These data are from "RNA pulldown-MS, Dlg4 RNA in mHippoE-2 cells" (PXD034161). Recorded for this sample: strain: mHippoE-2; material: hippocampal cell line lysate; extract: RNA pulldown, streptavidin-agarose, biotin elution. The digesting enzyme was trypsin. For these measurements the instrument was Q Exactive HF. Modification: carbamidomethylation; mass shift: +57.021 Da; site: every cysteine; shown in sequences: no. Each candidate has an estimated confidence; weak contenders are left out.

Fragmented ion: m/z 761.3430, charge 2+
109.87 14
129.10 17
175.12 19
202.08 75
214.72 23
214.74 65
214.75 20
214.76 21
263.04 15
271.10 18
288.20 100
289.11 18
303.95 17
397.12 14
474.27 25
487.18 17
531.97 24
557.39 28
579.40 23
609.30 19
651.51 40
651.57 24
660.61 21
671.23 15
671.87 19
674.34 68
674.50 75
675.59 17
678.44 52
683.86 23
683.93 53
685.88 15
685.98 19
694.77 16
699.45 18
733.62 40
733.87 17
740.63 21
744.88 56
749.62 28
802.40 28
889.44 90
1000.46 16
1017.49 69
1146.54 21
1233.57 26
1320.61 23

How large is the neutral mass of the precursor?
Mass (neutral) 1520.671 Da, computed as (m/z − 1.00728) × 2.

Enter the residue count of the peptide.
14 amino acid residues.

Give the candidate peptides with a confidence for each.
{"SNSSEQSQAEADLR": "99%"}

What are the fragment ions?
175.12 → y1
202.08 → b2
271.10 → b3-H2O
288.20 → y2
289.11 → b3
474.27 → y4
487.18 → b5-H2O
674.34 → y6
802.40 → y7
889.44 → y8
1000.46 → y9-NH3
1017.49 → y9
1146.54 → y10
1233.57 → y11
1320.61 → y12

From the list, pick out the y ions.
y1, y2, y4, y6, y7, y8, y9, y10, y11 and y12.

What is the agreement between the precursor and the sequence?
Using the theoretical m/z of 761.3424, one obtains an error of +0.8 ppm.